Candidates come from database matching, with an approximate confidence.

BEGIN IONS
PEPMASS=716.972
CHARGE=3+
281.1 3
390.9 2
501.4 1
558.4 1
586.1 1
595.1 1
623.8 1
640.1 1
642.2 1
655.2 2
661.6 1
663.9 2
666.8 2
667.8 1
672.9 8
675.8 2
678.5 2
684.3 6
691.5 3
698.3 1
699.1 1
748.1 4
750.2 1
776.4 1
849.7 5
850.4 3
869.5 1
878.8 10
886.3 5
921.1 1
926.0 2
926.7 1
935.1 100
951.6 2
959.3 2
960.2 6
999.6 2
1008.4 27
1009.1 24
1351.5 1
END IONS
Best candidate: KKDEPAEES[+79.9663]DGDLGFGLFD
Match confidence: 99%
Modified residues: phosphorylation on S9 | Formula: C90H134N21O38P | Calculated monoisotopic mass: 2147.8936 Da | Matched intensity: 71% | Measured neutral mass: 2147.894 Da
Annotated peaks: y2 = 281.1, y12 = 1351.5, b12^2 = 691.5, b13^2 = 748.1, b15^2 = 849.7, b16^2 = 878.8, b17^2 = 935.1, b18^2 = 1008.4, b18^3 = 672.9, b17-98^2 = 886.3, b17-18^2 = 926.0, parent-98^3 = 684.3

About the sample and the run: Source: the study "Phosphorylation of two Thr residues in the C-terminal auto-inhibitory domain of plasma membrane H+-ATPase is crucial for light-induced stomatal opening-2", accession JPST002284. The material is from Arabidopsis thaliana. Sample conditions: material: guard cell protoplasts; extract: phosphopeptide enrichment (HAMMOC titania). Protease used: trypsin. Data acquired on LTQ Orbitrap. Fragments were measured at unit resolution, so match them within 0.5 m/z.